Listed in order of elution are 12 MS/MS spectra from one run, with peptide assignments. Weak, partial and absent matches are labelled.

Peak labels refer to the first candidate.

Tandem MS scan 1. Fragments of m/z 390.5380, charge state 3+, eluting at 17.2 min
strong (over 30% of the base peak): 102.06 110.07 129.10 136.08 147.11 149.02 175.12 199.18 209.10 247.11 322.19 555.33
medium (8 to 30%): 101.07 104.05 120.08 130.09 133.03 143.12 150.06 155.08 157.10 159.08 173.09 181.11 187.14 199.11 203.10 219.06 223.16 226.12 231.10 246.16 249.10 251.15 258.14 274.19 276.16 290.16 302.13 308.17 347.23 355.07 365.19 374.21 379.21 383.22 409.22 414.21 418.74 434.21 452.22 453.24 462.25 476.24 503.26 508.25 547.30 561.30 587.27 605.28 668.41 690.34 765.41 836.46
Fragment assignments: -
Proposed peptide: unassigned
Part of the spectrum fits: HAVGSLEEAEK [z=3] - y1+ = 147.11 | b2+ = 209.10 | y2+ = 276.16 | b3+ = 308.17 | b4+ = 365.19 | b5+ = 452.22 | y4+ = 476.24 | y5+ = 605.28

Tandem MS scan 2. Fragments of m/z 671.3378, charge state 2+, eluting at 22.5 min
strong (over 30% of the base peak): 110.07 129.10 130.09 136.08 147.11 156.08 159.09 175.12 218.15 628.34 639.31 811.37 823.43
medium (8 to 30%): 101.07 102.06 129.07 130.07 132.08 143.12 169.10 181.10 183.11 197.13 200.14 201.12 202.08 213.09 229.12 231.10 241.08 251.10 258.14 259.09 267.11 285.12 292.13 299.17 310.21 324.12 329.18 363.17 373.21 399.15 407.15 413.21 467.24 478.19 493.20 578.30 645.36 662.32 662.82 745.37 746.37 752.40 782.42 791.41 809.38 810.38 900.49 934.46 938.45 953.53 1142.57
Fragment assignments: -
Proposed peptide: no reliable match

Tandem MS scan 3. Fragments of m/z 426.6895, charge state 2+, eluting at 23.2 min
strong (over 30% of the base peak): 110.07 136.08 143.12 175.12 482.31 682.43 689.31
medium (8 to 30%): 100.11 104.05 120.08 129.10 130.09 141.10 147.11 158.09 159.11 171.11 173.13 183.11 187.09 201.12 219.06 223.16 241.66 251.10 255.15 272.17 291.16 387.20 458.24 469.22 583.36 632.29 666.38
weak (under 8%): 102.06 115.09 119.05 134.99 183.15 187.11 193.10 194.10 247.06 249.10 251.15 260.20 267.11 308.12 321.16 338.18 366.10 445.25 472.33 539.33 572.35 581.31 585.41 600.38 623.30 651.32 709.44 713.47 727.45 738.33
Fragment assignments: -
Proposed peptide: unknown

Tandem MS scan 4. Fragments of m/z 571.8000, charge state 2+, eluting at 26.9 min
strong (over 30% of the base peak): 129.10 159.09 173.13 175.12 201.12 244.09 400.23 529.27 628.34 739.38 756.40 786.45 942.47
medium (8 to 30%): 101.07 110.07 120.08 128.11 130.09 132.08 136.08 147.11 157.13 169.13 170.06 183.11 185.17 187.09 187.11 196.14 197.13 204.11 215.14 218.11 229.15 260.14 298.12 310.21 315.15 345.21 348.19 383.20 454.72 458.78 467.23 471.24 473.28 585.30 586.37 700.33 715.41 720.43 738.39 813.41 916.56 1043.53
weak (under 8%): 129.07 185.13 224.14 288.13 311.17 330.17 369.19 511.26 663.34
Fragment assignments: y1+ = 175.12 | y3+ = 400.23 | y4+ = 529.27 | y5+ = 628.34 | y6+ = 756.40 | y7+ = 942.47 | y8+ = 1043.53 | b2+ = 201.12 | y3-NH3+ = 383.20 | y4-H2O+ = 511.26 | y6-H2O+ = 738.39 | y6-NH3+ = 739.38 | b2-H2O+ = 183.11 | b3-H2O+ = 369.19 | a2+ = 173.13 | TW-CO internal = 260.14 | TW internal = 288.13 | WQ internal = 315.15 | imm(Q) = 101.07 | imm(W) = 159.09
Proposed peptide: VTWQVEPQR
Match probability: 99%
Molecular formula: C51H79N15O15
Precursor error: -2.2 ppm
Explained intensity: 51%

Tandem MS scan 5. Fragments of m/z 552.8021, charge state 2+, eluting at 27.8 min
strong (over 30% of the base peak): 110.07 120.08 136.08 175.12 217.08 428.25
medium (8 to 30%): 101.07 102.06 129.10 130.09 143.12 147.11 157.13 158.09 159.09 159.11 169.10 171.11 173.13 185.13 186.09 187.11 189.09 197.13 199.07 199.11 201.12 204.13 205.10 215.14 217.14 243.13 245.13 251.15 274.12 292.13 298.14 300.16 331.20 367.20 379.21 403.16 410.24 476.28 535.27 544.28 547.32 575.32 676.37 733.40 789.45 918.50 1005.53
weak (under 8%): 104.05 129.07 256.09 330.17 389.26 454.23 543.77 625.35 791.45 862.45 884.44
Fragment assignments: y1+ = 147.11 | y3+ = 331.20 | y4+ = 428.25 | y5+ = 575.32 | y6+ = 676.37 | y7+ = 789.45 | y8+ = 918.50 | y9+ = 1005.53 | b2+ = 187.11 | y1-H2O+ = 129.10 | y1-NH3+ = 130.09 | y4-H2O+ = 410.24 | b2-H2O+ = 169.10 | b3-H2O+ = 298.14 | a2+ = 159.11 | SEL internal = 330.17 | imm(E) = 102.06 | imm(F) = 120.08
Proposed peptide: VSELTFPPSK
Match probability: 99%
Molecular formula: C51H81N11O16
Precursor error: +3.0 ppm
Explained intensity: 37%

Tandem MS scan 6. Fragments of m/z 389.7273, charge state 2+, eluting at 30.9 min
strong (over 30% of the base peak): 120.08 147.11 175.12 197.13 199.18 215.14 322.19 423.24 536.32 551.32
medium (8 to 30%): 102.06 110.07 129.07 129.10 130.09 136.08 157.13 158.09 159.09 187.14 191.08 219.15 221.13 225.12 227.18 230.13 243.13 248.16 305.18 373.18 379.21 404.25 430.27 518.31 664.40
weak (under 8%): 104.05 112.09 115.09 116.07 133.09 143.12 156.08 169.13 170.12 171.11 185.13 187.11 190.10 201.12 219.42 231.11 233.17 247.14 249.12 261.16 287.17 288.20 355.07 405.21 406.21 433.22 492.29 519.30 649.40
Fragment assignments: -
Proposed peptide: unassigned

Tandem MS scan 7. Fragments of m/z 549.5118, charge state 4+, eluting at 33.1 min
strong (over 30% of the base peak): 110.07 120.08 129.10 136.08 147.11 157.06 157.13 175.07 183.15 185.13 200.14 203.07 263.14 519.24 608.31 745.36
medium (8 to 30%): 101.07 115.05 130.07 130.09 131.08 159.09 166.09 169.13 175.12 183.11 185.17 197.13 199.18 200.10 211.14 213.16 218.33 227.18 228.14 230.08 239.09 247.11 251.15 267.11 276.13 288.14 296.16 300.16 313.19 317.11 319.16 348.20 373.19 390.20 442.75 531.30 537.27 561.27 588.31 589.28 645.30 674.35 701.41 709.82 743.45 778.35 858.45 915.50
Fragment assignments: -
Proposed peptide: not identified

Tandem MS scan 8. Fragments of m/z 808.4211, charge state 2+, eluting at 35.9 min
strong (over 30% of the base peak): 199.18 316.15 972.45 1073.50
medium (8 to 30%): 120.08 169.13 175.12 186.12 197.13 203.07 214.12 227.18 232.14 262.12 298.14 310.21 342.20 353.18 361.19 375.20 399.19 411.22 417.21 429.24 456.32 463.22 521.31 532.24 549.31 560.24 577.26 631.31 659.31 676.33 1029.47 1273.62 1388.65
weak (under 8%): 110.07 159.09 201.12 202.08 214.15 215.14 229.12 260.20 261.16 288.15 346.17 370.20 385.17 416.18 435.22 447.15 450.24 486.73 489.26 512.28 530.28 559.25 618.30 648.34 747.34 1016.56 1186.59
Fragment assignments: -
Proposed peptide: no confident match

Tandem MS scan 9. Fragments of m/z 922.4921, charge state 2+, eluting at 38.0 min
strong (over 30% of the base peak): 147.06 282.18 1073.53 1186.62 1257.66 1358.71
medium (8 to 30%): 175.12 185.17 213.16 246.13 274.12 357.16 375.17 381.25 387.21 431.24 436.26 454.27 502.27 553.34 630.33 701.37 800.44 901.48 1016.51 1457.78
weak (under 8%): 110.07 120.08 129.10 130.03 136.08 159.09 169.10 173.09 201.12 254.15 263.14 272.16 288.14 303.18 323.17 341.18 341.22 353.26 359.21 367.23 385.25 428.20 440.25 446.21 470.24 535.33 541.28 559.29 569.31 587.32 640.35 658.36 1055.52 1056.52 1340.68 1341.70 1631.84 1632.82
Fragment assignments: y1+ = 175.12 | y2+ = 303.18 | y3+ = 431.24 | y4+ = 502.27 | y5+ = 630.33 | y6+ = 701.37 | y7+ = 800.44 | y8+ = 901.48 | y9+ = 1016.51 | y10+ = 1073.53 | y11+ = 1186.62 | y12+ = 1257.66 | y13+ = 1358.71 | y14+ = 1457.78 | b2+ = 213.16 | b3+ = 387.21 | b5+ = 587.32 | b6+ = 658.36 | y10-H2O+ = 1055.52 | y10-NH3+ = 1056.52 | b5-H2O+ = 569.31 | b6-H2O+ = 640.35 | a2+ = 185.17 | a3+ = 359.21 | TA internal = 173.09 | VT internal = 201.12 | C[Propionamide]V-CO internal = 246.13 | VTA-H2O internal = 254.15 | VTA internal = 272.16 | C[Propionamide]V internal = 274.12 | LC[Propionamide] internal = 288.14 | C[Propionamide]VT-H2O internal = 357.16 | C[Propionamide]VT internal = 375.17 | VTAL internal = 385.25 | C[Propionamide]VTA internal = 446.21
Proposed peptide: VLC[Propionamide]VTALGDTVAQAQQR
Match probability: 99%
Molecular formula: C77H134N24O26S
Precursor error: +4.0 ppm
Explained intensity: 70%

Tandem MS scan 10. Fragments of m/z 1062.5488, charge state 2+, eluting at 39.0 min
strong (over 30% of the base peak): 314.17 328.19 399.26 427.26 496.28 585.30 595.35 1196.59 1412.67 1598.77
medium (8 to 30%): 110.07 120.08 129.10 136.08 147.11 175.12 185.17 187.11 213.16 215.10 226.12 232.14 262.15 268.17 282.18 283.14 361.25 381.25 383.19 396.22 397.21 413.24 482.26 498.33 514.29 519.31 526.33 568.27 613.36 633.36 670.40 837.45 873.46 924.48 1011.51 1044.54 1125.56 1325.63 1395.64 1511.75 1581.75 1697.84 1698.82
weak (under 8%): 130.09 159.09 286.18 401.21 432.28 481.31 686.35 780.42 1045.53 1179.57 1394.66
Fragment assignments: -
Proposed peptide: unassigned

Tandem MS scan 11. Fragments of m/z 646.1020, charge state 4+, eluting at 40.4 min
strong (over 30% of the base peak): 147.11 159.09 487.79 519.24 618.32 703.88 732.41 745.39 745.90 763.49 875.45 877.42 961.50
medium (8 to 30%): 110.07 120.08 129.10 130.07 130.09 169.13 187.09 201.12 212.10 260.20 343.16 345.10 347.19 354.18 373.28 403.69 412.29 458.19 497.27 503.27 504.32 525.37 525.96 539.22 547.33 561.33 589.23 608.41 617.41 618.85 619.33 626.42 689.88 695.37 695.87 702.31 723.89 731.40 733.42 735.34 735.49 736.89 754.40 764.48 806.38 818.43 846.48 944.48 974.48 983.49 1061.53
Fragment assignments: -
Proposed peptide: unknown
Part of the spectrum fits: AQHSDPVAAWGSIVGDAEK [z=3] - y1+ = 147.11 | y3+ = 347.19 | y5+ = 519.24 | b5+ = 539.22 | y7+ = 731.40 | b7+ = 735.34 | b8+ = 806.38 | y8+ = 818.43 | y9+ = 875.45 | b9+ = 877.42 | y10+ = 1061.53

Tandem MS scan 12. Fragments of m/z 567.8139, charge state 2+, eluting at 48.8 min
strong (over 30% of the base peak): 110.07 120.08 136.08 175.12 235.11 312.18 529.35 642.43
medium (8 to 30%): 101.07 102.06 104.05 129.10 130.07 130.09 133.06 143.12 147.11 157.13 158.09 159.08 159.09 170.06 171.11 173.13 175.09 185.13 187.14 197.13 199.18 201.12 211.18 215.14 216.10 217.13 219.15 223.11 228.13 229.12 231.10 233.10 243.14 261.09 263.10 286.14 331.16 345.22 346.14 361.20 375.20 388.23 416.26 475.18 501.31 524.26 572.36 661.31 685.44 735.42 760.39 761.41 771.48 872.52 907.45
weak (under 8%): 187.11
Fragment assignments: y1+ = 175.12 | y3+ = 345.22 | y4+ = 416.26 | y5+ = 529.35 | y6+ = 642.43 | y7+ = 771.48 | y8+ = 872.52 | b2+ = 263.10 | y1-NH3+ = 158.09 | b3-H2O+ = 346.14 | b4-H2O+ = 475.18 | a2+ = 235.11 | imm(E) = 102.06 | imm(F) = 120.08
Proposed peptide: DFTEIIAAVR
Match probability: 99%
Molecular formula: C51H83N13O16
Precursor error: +4.6 ppm
Explained intensity: 36%

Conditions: The digest was prepared with trypsin. Spectrometer: Q Exactive.